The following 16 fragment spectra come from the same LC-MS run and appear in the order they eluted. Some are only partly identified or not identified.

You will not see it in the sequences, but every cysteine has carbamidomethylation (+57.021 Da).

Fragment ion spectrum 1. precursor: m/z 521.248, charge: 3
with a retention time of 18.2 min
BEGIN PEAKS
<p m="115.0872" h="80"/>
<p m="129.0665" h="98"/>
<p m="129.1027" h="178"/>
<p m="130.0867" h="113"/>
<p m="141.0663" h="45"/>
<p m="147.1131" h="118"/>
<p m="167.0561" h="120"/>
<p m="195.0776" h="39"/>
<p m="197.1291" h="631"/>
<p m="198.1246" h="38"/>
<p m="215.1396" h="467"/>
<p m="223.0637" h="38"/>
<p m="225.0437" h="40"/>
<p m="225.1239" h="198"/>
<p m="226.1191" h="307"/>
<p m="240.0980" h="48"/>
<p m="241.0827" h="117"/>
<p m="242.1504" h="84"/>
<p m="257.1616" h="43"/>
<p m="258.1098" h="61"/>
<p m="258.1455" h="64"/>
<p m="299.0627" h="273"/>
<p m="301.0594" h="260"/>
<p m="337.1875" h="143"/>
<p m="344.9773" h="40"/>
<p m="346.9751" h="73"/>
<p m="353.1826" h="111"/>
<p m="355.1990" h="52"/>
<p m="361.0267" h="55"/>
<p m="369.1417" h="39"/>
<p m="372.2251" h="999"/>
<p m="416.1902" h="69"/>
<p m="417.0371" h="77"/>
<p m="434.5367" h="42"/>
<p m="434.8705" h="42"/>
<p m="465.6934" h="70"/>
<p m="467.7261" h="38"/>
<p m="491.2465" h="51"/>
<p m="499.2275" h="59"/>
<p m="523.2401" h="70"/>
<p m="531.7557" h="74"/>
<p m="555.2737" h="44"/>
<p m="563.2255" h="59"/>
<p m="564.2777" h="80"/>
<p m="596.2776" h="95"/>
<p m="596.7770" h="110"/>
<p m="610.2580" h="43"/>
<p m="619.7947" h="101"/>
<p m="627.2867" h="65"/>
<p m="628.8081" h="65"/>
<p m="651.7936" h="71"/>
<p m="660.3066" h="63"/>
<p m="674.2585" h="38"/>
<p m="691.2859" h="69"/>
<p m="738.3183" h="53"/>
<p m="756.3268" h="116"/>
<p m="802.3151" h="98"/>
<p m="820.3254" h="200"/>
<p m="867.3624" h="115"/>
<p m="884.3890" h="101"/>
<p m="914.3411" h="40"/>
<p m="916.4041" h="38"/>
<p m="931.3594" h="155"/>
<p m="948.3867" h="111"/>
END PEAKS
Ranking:
#1 ELQEQM(ox)SRGDPQK 99%
Labelled peaks:
y1-H2O	129.1027
y1-NH3	130.0867
y1	147.1131
a2	215.1396
b2-H2O	225.1239
y2-H2O	257.1616
y2-NH3	258.1455
b3-H2O	353.1826
y3-NH3	355.1990
y3	372.2251
int SRGD	416.1902
y8++	467.7261
y9-NH3++	523.2401
y9++	531.7557
y10-CH4SO++	564.2777
y10++	596.2776
y10++ M+1	596.7770
y11-NH3++	651.7936
y11++	660.3066

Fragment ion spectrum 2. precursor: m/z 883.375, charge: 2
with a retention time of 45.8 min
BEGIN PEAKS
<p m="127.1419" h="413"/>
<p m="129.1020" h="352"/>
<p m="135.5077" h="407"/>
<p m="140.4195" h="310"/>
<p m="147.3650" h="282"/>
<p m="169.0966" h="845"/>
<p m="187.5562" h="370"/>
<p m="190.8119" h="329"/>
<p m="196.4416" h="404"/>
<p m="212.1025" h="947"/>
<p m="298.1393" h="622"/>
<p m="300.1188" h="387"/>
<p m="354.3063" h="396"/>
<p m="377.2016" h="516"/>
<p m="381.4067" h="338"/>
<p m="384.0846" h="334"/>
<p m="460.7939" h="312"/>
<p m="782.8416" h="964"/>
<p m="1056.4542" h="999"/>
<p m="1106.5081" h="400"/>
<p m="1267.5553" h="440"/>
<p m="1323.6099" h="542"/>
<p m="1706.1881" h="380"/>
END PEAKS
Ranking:
#1 SDPAECTEELEQTEK 60%
#2 other 40%
Labelled peaks:
y1-H2O	129.1020
b3	300.1188
y3	377.2016
y9	1106.5081

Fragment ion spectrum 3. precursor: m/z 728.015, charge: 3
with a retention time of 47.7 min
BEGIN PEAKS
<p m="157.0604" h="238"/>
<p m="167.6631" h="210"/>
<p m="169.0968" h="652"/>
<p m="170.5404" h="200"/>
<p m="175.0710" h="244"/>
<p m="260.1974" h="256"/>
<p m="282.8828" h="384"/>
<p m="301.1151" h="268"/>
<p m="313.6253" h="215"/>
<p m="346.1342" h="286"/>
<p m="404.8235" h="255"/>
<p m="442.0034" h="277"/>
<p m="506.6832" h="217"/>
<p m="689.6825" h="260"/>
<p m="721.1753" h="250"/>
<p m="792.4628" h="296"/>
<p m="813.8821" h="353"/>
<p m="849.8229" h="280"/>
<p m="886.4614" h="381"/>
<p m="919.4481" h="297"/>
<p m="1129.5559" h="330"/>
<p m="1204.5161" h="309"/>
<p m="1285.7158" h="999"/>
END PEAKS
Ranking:
#1 SSGNPICSIHDQGAGGNGNVLK 90%
Labelled peaks:
b2-H2O	157.0604
b2	175.0710
y2	260.1974
int DQG	301.1151
b4	346.1342
y16++	813.8821
y10	886.4614
y12	1129.5559

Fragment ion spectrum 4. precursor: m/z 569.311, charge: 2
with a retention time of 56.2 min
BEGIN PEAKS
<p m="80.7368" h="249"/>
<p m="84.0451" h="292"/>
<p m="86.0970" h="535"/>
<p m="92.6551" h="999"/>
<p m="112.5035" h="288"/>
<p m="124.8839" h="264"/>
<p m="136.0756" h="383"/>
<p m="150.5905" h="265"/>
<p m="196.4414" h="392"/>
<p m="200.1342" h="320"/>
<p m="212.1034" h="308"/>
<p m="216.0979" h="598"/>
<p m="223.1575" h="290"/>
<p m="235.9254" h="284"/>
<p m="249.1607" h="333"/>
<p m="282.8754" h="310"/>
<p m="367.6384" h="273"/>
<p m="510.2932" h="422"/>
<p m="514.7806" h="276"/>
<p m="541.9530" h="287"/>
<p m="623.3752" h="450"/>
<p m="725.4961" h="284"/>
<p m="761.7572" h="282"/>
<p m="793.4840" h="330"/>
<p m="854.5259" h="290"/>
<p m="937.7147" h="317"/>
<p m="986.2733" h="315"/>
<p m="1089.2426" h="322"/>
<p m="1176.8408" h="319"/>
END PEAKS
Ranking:
#1 TNEGLLYVTK 90%
Labelled peaks:
Imm-E-H2O	84.0451
Imm-L/I	86.0970
Imm-Y	136.0756
b2	216.0979
y4	510.2932
y5	623.3752
y7	793.4840

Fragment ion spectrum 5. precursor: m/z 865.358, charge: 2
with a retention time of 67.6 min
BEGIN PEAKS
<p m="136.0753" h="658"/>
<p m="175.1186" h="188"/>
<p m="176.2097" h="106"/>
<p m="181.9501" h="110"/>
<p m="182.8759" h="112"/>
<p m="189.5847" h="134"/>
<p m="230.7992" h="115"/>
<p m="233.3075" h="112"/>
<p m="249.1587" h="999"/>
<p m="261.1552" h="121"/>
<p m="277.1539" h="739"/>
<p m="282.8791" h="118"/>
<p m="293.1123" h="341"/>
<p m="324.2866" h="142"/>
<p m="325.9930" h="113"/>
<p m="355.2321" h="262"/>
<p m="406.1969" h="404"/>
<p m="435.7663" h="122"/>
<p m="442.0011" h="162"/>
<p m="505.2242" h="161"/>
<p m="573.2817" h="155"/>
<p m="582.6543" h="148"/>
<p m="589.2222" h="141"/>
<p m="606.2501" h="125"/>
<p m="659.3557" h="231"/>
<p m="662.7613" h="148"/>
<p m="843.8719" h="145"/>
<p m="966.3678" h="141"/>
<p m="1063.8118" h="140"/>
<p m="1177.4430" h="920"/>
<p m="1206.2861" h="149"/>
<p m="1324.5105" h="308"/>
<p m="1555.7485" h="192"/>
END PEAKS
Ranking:
#1 IYEFPDTEDDEDNK 90%
Labelled peaks:
Imm-Y	136.0753
a2	249.1587
y2	261.1552
b2	277.1539
int YE	293.1123
b3	406.1969
y4	505.2242
y10++	589.2222
y11++	662.7613
y10	1177.4430
y11	1324.5105

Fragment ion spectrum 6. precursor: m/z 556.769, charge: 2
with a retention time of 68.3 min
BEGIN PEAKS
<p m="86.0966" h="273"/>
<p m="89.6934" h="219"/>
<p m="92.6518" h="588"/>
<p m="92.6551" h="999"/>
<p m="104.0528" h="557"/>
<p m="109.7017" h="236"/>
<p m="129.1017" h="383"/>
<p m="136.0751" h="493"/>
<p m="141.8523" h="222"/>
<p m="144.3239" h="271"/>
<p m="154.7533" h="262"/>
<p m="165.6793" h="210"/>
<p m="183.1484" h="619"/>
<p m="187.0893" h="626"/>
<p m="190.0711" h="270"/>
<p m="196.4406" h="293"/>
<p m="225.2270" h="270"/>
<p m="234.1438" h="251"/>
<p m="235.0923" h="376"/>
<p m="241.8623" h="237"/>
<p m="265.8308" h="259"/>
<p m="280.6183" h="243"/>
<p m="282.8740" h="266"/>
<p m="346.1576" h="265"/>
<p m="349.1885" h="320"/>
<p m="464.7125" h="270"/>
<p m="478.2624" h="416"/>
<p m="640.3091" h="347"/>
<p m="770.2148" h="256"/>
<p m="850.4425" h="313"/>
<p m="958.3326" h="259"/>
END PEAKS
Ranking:
#1 MMPIYQAMK 90%
Labelled peaks:
Imm-L/I	86.0966
Imm-M	104.0528
y1-H2O	129.1017
Imm-Y	136.0751
a2	235.0923
y3	349.1885
y5	640.3091
y7	850.4425

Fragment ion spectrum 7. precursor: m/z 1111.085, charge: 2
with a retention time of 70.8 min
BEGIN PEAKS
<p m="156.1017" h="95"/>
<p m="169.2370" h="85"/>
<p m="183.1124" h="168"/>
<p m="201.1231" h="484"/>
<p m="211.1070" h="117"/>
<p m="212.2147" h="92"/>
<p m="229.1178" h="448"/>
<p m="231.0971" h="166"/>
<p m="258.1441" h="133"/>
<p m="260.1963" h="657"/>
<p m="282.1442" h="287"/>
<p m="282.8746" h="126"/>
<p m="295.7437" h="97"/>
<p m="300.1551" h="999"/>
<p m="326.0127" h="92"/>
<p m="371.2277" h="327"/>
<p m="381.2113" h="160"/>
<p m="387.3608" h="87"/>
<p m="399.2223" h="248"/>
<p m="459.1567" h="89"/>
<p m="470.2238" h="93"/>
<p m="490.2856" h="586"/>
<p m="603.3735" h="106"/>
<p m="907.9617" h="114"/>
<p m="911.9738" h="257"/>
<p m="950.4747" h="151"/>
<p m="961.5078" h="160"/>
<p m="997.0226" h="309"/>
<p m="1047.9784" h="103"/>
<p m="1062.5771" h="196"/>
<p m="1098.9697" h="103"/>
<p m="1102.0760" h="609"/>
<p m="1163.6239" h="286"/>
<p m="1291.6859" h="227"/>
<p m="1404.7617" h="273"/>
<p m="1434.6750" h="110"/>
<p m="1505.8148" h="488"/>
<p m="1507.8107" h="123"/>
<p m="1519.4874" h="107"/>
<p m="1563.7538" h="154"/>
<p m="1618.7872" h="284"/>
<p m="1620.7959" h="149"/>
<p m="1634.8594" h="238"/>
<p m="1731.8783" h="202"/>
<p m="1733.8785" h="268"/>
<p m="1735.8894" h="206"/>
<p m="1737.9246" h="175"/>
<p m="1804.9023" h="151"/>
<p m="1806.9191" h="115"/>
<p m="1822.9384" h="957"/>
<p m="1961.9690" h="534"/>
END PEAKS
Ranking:
#1 EVAVSTETLQTSRSEITEIK 99%
Labelled peaks:
a2	201.1231
b2-H2O	211.1070
b2	229.1178
int TE	231.0971
int AVS	258.1441
y2	260.1963
b3-H2O	282.1442
b3	300.1551
y3-H2O	371.2277
b4-H2O	381.2113
b4	399.2223
y4	490.2856
y5	603.3735
b17-H2O++	907.9617
y16++	911.9738
y17++	961.5078
y18++	997.0226
y9	1062.5771
precursor-H2O++	1102.0760
y10	1163.6239
y11	1291.6859
y12	1404.7617
y13	1505.8148
b15	1618.7872
y14	1634.8594
b16	1731.8783
y15	1735.8894
y16	1822.9384
b18	1961.9690

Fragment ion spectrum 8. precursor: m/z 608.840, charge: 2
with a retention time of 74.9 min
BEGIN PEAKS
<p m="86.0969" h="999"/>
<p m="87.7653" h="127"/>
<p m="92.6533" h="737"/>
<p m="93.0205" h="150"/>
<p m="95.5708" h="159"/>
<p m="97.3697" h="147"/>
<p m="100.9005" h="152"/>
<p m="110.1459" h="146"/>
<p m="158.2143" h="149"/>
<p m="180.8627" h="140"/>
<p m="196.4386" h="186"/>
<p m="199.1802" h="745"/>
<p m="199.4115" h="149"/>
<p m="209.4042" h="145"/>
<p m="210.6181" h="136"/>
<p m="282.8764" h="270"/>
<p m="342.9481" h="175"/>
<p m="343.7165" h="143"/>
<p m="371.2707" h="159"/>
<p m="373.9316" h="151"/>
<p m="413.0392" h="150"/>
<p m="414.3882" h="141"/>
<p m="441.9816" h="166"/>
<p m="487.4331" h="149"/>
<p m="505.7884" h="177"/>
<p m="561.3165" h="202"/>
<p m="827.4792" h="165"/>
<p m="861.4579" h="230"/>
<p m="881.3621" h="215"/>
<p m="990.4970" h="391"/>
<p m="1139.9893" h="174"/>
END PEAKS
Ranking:
#1 LIENSVCLLR 90%
Labelled peaks:
Imm-L/I	86.0969
a2	199.1802
y4	561.3165
y7	861.4579
y8	990.4970

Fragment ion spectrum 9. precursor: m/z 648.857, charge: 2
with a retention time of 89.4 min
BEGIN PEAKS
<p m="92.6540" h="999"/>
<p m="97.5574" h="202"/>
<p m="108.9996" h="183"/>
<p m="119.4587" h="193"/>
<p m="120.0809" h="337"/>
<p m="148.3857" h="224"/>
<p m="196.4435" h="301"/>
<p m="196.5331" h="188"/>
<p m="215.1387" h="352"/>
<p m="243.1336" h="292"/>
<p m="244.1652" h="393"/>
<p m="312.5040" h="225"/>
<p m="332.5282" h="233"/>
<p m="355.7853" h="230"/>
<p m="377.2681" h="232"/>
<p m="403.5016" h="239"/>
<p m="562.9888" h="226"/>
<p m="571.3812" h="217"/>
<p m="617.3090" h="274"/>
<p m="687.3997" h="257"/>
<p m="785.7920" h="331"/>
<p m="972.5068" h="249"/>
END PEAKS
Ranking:
#1 LEGPDVDLTLPK 90%
Labelled peaks:
a2	215.1387
b2	243.1336
y2	244.1652
y5	571.3812

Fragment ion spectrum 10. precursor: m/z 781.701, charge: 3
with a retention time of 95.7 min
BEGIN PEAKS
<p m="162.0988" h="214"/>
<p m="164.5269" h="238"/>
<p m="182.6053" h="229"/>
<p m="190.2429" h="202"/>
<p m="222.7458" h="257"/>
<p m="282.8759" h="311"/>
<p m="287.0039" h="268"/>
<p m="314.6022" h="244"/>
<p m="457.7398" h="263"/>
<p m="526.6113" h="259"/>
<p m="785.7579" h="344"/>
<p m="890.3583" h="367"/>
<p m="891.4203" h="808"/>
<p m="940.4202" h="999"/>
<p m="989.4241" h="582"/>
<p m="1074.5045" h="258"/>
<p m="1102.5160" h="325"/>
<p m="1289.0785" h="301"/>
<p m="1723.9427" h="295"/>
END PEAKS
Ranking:
#1 GICGRGECVLISTPPFYECK 60%
#2 other 40%
Labelled peaks:
b8	890.3583
y15-H2O++	891.4203
y7	940.4202
b9	989.4241
b10	1102.5160

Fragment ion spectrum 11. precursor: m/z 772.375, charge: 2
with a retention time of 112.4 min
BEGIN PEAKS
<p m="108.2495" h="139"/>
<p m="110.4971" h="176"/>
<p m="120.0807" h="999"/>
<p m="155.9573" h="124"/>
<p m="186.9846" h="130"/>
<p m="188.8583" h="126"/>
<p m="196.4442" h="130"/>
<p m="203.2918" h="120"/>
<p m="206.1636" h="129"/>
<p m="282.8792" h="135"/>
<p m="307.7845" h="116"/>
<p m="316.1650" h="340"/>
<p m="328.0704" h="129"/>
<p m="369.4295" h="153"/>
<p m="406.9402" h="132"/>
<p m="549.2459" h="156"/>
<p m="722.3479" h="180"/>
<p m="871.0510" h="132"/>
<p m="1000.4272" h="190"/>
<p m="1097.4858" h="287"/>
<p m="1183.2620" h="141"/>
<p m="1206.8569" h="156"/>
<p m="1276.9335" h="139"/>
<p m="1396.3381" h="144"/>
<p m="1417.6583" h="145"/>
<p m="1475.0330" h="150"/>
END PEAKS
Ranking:
#1 VSFLPYDWSTNSK 90%
Labelled peaks:
Imm-F	120.0807
b3-H2O	316.1650
y9++	549.2459
y6	722.3479
y8	1000.4272
y9	1097.4858

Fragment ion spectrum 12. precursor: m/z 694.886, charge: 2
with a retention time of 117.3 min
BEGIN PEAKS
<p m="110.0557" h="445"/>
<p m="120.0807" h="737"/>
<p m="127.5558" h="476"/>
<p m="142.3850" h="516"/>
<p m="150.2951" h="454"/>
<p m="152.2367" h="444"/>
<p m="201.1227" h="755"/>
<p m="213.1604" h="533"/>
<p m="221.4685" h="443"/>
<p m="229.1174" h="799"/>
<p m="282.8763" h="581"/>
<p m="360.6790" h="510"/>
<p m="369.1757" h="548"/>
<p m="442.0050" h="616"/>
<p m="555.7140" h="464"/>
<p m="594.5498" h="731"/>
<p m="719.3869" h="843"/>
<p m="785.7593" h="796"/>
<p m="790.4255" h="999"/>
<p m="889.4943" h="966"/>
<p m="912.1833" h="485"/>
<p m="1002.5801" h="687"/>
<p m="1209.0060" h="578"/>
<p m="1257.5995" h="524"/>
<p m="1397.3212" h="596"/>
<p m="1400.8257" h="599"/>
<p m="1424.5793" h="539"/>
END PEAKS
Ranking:
#1 DLSALVAPLTSSSK 90%
Labelled peaks:
a2	201.1227
b2	229.1174
b4-H2O	369.1757
y7	719.3869
y8	790.4255
y9	889.4943
y10	1002.5801

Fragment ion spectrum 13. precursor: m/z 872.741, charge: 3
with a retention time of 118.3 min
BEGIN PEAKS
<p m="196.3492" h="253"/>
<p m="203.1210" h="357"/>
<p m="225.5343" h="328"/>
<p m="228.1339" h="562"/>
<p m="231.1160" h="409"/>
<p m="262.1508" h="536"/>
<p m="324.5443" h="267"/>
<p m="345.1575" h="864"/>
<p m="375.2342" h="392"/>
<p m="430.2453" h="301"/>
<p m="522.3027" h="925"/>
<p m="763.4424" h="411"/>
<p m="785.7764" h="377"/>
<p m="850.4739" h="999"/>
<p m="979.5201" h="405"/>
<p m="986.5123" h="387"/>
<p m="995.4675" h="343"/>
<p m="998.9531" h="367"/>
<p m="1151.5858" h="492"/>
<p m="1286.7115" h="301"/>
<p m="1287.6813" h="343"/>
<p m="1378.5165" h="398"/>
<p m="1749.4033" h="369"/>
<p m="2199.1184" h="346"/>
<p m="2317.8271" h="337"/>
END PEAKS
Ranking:
#1 MVNISEQFGPTDM(ox)GNESQIFISR 90%
Labelled peaks:
a2	203.1210
int NI	228.1339
b2	231.1160
y2	262.1508
b3	345.1575
y3	375.2342
y4	522.3027
y6	763.4424
y7	850.4739
y8	979.5201

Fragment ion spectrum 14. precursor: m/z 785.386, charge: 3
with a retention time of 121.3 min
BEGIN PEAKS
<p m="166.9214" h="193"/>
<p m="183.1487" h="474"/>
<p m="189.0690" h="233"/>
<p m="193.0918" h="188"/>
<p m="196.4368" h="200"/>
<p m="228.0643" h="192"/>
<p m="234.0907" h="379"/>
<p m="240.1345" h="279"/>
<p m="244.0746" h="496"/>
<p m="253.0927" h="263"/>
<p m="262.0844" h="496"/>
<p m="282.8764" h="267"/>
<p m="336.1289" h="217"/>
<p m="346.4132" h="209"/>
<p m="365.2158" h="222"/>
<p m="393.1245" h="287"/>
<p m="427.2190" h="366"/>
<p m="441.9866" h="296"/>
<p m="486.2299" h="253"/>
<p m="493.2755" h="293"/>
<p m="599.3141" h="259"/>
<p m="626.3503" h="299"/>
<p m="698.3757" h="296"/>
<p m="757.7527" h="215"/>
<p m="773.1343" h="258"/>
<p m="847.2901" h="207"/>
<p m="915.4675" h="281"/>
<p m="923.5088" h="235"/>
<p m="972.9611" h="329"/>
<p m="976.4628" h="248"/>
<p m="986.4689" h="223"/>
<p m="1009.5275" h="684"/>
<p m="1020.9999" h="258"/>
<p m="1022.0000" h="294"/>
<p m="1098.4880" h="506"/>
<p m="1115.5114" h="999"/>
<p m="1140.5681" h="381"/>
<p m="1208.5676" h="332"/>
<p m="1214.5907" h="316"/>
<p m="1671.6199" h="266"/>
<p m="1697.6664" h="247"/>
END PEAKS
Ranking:
#1 QRFPLGGDDEVMSSTLQQFAK 90%
Labelled peaks:
y3	365.2158
b8-H2O++	427.2190
y4	493.2755
b9	986.4689
y9	1009.5275
b10-NH3	1098.4880
b10	1115.5114
y10	1140.5681
b11	1214.5907

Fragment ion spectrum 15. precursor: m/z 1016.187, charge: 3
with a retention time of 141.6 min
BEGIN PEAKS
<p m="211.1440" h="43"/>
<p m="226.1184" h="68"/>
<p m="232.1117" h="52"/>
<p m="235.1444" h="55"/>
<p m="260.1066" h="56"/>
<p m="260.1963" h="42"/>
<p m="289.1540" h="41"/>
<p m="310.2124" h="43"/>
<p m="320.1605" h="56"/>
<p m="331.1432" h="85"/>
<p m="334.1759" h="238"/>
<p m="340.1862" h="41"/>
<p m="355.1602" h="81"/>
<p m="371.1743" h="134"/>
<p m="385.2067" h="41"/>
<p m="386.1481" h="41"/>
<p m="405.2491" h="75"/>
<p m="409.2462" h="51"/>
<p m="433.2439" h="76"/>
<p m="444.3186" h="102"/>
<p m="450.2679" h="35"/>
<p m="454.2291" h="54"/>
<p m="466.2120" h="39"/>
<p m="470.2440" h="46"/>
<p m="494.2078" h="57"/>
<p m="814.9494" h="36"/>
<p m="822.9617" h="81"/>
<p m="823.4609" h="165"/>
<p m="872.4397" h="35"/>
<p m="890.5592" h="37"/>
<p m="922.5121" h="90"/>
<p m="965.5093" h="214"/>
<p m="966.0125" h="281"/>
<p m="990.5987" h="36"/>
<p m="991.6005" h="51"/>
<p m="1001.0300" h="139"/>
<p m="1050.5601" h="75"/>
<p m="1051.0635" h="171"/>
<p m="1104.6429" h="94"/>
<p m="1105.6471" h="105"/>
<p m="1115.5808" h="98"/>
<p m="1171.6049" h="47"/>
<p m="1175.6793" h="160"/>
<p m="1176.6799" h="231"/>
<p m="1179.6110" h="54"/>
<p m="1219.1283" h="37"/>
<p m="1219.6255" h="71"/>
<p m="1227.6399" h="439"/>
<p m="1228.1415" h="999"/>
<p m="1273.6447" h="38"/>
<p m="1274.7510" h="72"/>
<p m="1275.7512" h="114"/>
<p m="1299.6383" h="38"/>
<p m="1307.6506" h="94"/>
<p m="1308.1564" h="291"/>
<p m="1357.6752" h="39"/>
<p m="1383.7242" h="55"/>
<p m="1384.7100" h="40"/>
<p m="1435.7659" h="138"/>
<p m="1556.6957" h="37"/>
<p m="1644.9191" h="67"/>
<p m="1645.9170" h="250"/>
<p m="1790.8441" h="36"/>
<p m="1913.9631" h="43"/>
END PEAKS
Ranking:
#1 LGYVCPQEVAPQLQQFIRPWCTSLR 90%
Labelled peaks:
int GYV	320.1605
b3	334.1759
int PQE	355.1602
int CPQ	386.1481
a4	405.2491
b4	433.2439
int PQEV	454.2291
y15++	965.5093
y15++ M+1	966.0125
y16++	1001.0300
y17++	1050.5601
y17++ M+1	1051.0635
y9-NH3	1171.6049
y20-NH3++	1219.1283
y20-NH3++ M+1	1219.6255
y20++	1227.6399
y20++ M+1	1228.1415
y21++	1307.6506
Likely co-fragmented peptide: VSPTPLCVANTNFALALLK (2+), giving y2 260.1963, b4 385.2067, y4 444.3186, y9 990.5987, y10 1104.6429, y11 1175.6793, y12 1274.7510, y15 1644.9191

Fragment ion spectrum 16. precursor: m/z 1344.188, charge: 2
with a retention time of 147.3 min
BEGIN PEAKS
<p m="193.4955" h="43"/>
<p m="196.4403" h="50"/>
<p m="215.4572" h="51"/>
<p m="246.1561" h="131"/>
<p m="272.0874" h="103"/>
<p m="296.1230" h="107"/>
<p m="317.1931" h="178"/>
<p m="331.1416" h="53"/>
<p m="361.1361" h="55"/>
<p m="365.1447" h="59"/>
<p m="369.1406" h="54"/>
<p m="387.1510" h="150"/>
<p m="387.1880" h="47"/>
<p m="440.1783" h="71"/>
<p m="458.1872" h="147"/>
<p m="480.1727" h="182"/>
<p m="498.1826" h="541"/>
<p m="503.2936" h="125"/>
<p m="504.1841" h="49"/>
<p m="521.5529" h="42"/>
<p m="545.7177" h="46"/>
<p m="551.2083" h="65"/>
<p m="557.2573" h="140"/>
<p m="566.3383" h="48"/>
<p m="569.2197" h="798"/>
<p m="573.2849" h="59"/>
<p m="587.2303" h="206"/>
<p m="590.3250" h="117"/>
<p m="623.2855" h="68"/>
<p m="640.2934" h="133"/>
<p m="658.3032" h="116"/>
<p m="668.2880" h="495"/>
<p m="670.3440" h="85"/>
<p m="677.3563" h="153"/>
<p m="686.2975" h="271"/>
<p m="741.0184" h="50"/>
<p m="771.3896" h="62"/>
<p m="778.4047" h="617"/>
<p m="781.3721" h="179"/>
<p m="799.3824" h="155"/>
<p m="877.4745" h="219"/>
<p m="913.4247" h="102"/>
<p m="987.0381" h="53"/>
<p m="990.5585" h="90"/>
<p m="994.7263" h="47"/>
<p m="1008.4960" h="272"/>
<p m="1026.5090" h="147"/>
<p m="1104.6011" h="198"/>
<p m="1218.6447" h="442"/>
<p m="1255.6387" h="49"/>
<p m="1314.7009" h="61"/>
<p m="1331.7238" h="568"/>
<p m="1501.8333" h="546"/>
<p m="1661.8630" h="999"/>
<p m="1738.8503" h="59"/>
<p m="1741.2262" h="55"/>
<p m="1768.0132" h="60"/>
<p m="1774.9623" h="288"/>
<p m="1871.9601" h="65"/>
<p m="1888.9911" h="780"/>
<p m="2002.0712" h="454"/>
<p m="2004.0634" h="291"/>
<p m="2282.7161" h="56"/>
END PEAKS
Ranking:
#1 EPSSDAVINICGILNNLVTSSSVAAR 99%
Labelled peaks:
y2	246.1561
b3-H2O	296.1230
y3	317.1931
int ICG	331.1416
int SSDA	361.1361
int PSSD	387.1510
int PSSDA	458.1872
b5-H2O	498.1826
y5	503.2936
int PSSDAV	557.2573
b6-H2O	569.2197
b6	587.2303
y6	590.3250
a7	658.3032
b7-H2O	668.2880
y7	677.3563
b7	686.2975
a8	771.3896
y8	778.4047
b8-H2O	781.3721
b8	799.3824
y9	877.4745
b9	913.4247
y10	990.5585
b10-H2O	1008.4960
b10	1026.5090
y11	1104.6011
y12	1218.6447
y13-NH3	1314.7009
y13	1331.7238
y15	1501.8333
y16	1661.8630
y17	1774.9623
y18-NH3	1871.9601
y18	1888.9911
y19	2002.0712

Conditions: Biological source: Sparus aurata. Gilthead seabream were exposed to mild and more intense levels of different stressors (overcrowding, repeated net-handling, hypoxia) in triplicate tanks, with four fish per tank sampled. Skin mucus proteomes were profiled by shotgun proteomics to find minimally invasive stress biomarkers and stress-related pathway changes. Sample details: material: skin mucus; treatment: hypoxia. Protease used: trypsin. Spectra were acquired on Q Exactive.